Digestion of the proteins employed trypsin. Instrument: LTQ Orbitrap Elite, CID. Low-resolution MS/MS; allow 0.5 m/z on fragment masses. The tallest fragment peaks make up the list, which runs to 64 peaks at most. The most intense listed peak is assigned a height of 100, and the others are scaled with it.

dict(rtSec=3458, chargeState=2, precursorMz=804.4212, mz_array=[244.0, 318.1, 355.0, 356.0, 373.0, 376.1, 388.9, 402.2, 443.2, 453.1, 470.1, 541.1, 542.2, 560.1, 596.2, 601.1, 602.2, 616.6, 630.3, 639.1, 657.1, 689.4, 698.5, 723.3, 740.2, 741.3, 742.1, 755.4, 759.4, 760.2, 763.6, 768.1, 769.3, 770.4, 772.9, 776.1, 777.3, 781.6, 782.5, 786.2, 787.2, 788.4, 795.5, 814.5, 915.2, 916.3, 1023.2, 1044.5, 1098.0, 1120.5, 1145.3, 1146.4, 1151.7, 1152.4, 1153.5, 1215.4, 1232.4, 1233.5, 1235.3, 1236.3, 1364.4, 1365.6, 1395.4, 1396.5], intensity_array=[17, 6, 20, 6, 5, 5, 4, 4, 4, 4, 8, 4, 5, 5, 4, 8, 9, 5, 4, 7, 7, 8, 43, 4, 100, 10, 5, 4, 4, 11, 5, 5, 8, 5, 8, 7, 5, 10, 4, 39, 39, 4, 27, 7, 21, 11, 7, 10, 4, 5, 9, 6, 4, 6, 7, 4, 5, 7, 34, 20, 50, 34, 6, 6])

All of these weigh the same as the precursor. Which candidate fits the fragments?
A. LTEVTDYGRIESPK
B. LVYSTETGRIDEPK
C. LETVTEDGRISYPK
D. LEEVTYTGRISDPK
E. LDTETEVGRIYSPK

The answer is B. Matched fragment ions of the b and y series: 5 for A, 15 for B, 7 for C, 5 for D and 7 for E.

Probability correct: 99%
Interpreted peaks:
244.0 y2
355.0 y3-H2O
373.0 y3
376.1 b3
470.1 y4-H2O
601.1 y5
616.6 y11++
698.5 y12++
740.2 y6-NH3
741.3 y6-NH3 isotope
776.1 b7-H2O
795.5 parent-H2O++
915.2 y8
916.3 y8 isotope
1044.5 y9
1120.5 b10
1145.3 y10
1146.4 y10 isotope
1215.4 y11-NH3
1232.4 y11
1235.3 b11
1236.3 b11 isotope
1364.4 b12
1365.6 b12 isotope
1395.4 y12
1396.5 y12 isotope